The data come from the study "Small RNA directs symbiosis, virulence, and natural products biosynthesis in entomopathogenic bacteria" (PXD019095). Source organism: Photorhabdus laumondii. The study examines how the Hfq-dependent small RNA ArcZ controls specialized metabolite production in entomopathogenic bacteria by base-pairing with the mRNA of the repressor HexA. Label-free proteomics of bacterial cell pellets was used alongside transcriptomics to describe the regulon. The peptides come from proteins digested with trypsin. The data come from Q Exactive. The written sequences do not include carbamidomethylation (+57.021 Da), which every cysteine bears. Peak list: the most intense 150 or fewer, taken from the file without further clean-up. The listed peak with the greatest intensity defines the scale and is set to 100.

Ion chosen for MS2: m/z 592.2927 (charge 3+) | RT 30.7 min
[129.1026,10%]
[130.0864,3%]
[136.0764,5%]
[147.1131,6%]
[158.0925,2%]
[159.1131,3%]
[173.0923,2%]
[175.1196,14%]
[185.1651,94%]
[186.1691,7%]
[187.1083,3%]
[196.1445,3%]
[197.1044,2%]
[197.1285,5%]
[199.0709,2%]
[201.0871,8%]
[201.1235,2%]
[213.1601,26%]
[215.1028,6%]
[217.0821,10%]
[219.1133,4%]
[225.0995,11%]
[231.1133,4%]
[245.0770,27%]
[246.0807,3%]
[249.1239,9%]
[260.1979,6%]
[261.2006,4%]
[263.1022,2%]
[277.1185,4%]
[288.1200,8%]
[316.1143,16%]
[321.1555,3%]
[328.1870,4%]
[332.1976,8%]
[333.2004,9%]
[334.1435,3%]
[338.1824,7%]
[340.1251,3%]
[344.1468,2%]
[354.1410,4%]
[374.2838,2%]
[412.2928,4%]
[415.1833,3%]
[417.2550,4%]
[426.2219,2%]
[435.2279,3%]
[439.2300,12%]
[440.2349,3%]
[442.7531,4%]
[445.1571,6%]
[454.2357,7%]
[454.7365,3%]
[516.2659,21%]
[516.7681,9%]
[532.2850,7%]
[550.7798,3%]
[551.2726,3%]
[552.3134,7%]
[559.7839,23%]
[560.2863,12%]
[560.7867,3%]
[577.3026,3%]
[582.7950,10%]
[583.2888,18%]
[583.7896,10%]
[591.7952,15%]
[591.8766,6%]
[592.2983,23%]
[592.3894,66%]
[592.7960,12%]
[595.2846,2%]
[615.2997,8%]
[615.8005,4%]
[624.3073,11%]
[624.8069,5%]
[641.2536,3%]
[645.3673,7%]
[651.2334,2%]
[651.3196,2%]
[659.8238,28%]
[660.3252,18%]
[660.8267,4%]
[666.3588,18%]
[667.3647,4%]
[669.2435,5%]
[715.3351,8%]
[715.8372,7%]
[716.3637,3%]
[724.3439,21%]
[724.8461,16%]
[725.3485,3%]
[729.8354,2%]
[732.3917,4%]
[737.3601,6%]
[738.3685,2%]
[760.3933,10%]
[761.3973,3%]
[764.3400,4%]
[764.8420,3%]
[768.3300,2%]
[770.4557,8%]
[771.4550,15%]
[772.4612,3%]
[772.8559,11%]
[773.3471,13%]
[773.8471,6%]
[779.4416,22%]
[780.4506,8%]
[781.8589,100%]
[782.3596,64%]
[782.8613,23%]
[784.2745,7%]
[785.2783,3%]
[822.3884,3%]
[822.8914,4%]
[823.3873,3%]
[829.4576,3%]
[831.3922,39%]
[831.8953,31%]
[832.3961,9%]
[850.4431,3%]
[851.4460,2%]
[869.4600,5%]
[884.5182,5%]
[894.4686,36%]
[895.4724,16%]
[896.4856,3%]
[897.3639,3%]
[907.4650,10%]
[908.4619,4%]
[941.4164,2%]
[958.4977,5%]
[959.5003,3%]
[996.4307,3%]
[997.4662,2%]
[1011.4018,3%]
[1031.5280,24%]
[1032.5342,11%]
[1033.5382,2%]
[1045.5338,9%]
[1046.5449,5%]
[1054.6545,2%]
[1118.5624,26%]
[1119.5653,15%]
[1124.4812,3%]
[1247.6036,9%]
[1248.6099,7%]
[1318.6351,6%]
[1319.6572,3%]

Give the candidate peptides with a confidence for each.
IVDEAESHDLNLTYR
Estimated probability: 0.99
Other contenders: nothing close

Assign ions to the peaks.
{"781.8589": "y13²⁺", "185.1651": "a2", "782.3596": "y13²⁺ M+1", "831.3922": "y14²⁺", "894.4686": "y7", "831.8953": "y14²⁺ M+1", "659.8238": "y11²⁺", "245.0770": "int. DE", "1118.5624": "y9", "213.1601": "b2", "1031.5280": "y8", "559.7839": "y9²⁺", "592.2983": "parent³⁺", "782.8613": "y13²⁺ M+2", "779.4416": "y6", "724.3439": "y12²⁺", "516.2659": "y8²⁺", "666.3588": "y5", "660.3252": "y11²⁺ M+1", "724.8461": "y12²⁺ M+1", "895.4724": "y7 M+1", "316.1143": "int. DEA", "1119.5653": "y9 M+1", "175.1196": "y1", "773.3471": "y13-NH3²⁺", "560.2863": "y9²⁺ M+1", "439.2300": "y3", "1032.5342": "y8 M+1", "225.0995": "int. SH", "624.3073": "y10²⁺", "772.8559": "y13-H2O²⁺", "217.0821": "int. ES", "1247.6036": "y10", "516.7681": "y8²⁺ M+1", "832.3961": "y14²⁺ M+2", "615.2997": "y10-H2O²⁺", "715.3351": "y12-H2O²⁺", "780.4506": "y6 M+1", "288.1200": "int. AES", "201.0871": "int. EA", "715.8372": "y12-H2O²⁺ M+1", "186.1691": "a2 M+1", "1248.6099": "y10 M+1", "552.3134": "y4", "338.1824": "y2", "445.1571": "int. DEAE", "773.8471": "y13-NH3²⁺ M+1", "215.1028": "int. VD", "1318.6351": "y11", "624.8069": "y10²⁺ M+1", "136.0764": "imm Y", "667.3647": "y5 M+1", "822.8914": "y14-H2O²⁺ M+1", "660.8267": "y11²⁺ M+2", "328.1870": "b3", "615.8005": "y10-H2O²⁺ M+1", "354.1410": "int. ESH", "340.1251": "int. SHD", "822.3884": "y14-H2O²⁺", "725.3485": "y12²⁺ M+2", "560.7867": "y9²⁺ M+2", "550.7798": "y9-H2O²⁺", "321.1555": "y2-NH3", "187.1083": "int. VD-CO", "823.3873": "y14-H2O²⁺ M+2", "415.1833": "int. VDEA", "551.2726": "y9-NH3²⁺", "440.2349": "y3 M+1", "1319.6572": "y11 M+1", "996.4307": "b9", "246.0807": "int. DE M+1", "896.4856": "y7 M+2", "197.1044": "int. SH-CO", "173.0923": "int. EA-CO", "344.1468": "int. VDE", "158.0925": "y1-NH3", "199.0709": "int. ES-H2O", "1033.5382": "y8 M+2"}